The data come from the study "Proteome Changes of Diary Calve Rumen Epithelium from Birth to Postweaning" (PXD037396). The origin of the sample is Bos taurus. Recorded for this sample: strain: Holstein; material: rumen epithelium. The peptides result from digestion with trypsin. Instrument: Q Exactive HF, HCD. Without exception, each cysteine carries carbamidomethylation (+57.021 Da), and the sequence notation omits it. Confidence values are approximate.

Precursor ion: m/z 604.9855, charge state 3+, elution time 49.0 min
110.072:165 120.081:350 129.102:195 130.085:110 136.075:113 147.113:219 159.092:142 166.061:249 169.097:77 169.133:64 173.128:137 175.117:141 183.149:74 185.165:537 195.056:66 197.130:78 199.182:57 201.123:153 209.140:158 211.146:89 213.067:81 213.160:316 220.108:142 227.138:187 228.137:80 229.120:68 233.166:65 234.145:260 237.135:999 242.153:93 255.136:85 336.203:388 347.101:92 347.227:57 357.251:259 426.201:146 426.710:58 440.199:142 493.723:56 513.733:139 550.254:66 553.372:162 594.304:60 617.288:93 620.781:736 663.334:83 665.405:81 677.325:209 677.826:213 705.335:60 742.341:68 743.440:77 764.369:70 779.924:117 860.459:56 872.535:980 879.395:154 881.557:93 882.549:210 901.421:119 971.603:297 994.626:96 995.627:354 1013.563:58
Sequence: (+26.02)-VESDREHFVDLLLSK
Probability: 0.85
Mass error: -3.9 ppm | Bonds covered: 9 of 14
Marked peaks:
110.07: Imm-H
120.08: Imm-F
129.10: y1-H2O
130.09: y1-NH3
147.11: y1
227.14: a2
234.15: y2
255.14: b2
336.20: y6-NH3++
347.23: y3
440.20: b7++
513.73: b8++
620.78: b10++
677.33: b11++
677.83: b11++ 13C
742.34: b6
779.92: y13++
879.40: b7